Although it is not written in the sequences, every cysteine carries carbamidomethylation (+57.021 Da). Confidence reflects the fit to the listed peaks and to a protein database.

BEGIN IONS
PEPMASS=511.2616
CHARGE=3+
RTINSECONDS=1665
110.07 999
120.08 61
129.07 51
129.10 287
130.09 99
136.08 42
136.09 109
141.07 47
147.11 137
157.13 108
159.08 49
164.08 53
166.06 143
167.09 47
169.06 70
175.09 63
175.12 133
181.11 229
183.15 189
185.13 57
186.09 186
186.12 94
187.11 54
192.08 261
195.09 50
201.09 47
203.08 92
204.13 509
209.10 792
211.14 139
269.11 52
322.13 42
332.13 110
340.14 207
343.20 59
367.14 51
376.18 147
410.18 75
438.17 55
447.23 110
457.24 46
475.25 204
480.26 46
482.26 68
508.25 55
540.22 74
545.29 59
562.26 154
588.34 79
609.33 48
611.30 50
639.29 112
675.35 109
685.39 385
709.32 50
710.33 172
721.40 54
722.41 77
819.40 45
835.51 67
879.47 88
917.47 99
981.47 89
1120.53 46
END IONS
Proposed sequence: AHMAEIGHPIVGDGK
Match probability: 0.80
Close rivals: AHMAELGHPIVGDGK (confidence 0.20)
I/L variants: identical fragment masses.
Precursor neutral mass: 1530.763 Da
Peaks accounted for (best match): 110.07 H immonium, 129.10 y1-H2O, 130.09 y1-NH3, 147.11 y1, 167.09 internal GH-CO, 175.09 internal MA-CO, 181.11 a2, 183.15 internal PI-CO, 186.12 y2-H2O, 187.11 y2-NH3, 195.09 internal GH, 201.09 internal AE, 203.08 internal MA, 204.13 y2, 209.10 b2, 211.14 internal PI, 269.11 internal HM, 322.13 b3-H2O, 332.13 internal MAE, 340.14 b3, 343.20 y7 2+, 376.18 y4, 457.24 y5-H2O, 475.25 y5, 482.26 internal PIVGD, 540.22 b5, 588.34 y6, 685.39 y7, 710.33 b7, 879.47 y9

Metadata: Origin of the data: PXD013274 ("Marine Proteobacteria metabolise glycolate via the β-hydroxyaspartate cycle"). The sample was taken from Paracoccus denitrificans PD1222. The sample: strain: PD1222; material: cells; time: mid-exponential phase; extract: SDS lysate, tryptic peptides (SP3). Digestion: trypsin. Instrument | Q Exactive.